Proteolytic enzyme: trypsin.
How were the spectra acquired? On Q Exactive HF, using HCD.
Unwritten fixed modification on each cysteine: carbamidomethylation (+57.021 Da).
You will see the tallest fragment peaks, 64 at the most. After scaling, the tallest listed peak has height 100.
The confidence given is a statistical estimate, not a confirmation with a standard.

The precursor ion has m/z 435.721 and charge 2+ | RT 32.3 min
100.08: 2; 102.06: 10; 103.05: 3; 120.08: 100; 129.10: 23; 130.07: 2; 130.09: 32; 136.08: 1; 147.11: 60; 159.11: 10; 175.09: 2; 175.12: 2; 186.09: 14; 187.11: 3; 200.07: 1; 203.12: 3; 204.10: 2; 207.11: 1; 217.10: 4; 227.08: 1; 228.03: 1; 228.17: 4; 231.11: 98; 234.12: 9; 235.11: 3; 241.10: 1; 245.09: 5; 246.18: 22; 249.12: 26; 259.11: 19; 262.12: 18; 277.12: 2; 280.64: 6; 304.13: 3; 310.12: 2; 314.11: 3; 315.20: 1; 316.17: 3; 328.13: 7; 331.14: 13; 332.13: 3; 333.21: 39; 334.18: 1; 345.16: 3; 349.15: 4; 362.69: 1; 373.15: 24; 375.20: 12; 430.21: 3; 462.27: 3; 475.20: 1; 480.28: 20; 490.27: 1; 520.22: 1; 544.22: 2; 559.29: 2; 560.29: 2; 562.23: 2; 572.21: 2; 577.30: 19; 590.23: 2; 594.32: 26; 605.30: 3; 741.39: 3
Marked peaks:
mz,ion
147.11,y1
246.18,y2
333.21,y3
480.28,y4
594.32,y5
741.39,y6
277.12,b2
129.10,y1-18
130.09,y1-17
228.17,y2-18
315.20,y3-18
462.27,y4-18
577.30,y5-17
362.69,y6-17^2
259.11,b2-18
373.15,b3-18
520.22,b4-18
102.06,a1
249.12,a2
159.11,int(SV-28)
187.11,int(SV)
207.11,int(FS-28)
217.10,int(FS-18)
234.12,int(FN-28)
235.11,int(FS)
262.12,int(FN)
316.17,int(FSV-18)
331.14,int(NFS-18)
334.18,int(FSV)
349.15,int(NFS)
120.08,imm(F)
Best hit: EFNFSVK, very high
Modifications: none
Formula: C41H59N9O12
Monoisotopic mass: 869.4283 Da
Share of listed intensity explained: 72%
Bonds covered: 6 of 6
Measured neutral mass: 869.427 Da
Order not shown by the fragments: none